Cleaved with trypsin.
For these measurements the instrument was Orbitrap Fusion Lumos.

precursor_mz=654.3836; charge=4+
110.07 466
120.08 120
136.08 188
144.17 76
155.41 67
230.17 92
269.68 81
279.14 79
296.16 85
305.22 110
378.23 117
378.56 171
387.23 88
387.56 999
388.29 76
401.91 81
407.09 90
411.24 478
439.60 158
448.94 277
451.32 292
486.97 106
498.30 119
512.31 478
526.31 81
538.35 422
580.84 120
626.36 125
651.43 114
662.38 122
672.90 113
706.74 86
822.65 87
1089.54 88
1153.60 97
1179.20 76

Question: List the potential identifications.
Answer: (+304.21)-DNGK(+304.21)HALIIYDDLSK(+304.21)
Estimated confidence: 99%

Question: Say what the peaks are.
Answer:
b5+++ 387.56
b6+++ 411.24
b4++ 512.31
imm. H 110.07
y2 538.35
y1 451.32
b7+++ 448.94
imm. Y 136.08
b5++ 580.84
b7++ 672.90
cleaved tag 305.22
y2++ 269.68

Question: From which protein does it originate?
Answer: ATP synthase F(1) complex subunit alpha, mitochondrial (Atp5f1a, Q03265), residues 302 to 316.

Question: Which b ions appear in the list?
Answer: b4, b5, b6 and b7.

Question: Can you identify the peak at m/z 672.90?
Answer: That's b7++ at m/z 672.90, in other words the first 7 residues (DNGKHAL), charge 2+.